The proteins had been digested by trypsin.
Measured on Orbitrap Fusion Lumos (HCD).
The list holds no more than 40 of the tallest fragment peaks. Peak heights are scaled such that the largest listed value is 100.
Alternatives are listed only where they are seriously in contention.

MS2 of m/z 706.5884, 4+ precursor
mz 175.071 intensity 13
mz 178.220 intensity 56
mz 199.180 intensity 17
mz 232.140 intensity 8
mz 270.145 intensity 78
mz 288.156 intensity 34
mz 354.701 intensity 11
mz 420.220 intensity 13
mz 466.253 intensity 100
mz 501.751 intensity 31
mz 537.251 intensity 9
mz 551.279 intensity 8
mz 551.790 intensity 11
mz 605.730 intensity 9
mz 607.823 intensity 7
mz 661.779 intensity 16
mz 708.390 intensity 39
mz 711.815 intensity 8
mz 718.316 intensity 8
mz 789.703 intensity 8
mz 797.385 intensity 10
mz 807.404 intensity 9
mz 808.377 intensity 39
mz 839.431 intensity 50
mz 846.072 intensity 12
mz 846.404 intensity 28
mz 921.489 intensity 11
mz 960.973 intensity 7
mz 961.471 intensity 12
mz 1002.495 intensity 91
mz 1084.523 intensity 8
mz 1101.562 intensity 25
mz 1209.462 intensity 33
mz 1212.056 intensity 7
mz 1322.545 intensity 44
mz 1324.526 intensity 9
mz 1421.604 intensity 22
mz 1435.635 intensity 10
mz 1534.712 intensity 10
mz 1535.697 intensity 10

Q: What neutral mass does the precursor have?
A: From (m/z − 1.00728) × 4 we get 2822.324 Da.

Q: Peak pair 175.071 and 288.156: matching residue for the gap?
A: The gap amounts to 113.085; the matching residue is leucine or isoleucine (L/I) at residue mass 113.084.

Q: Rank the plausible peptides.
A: SSLLGSGDWHQYYDIVYMK[+114.0429]PHGR
ID confidence: 0.99

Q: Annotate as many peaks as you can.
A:
  232.14 y2 +GR
  466.25 y4 +PH
  708.39 y5 +K[+114.0429]
  354.70 y5^2+
  839.43 y6 +M
  420.22 y6^2+
  1002.50 y7 +Y
  501.75 y7^2+
  1101.56 y8 +V
  551.28 y8^2+
  607.82 y9^2+ +I
  960.97 y14^2+
  1212.06 y19^2+
  808.38 y19^3+
  846.07 y20^3+ +L
  175.07 b2 +SS
  288.16 b3 +L
  270.15 b3-H2O
  537.25 internal YMK[+114.0429]
  846.40 y20^3+ M+1
  961.47 y14^2+ M+1

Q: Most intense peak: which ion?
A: The ion y4 gives the peak at m/z 466.253; it corresponds to the last 4 residues (PHGR), charge 1+.

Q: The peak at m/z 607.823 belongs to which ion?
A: mz=607.823; ion=y9^2+; description=the last 9 residues (IVYMKPHGR), charge 2+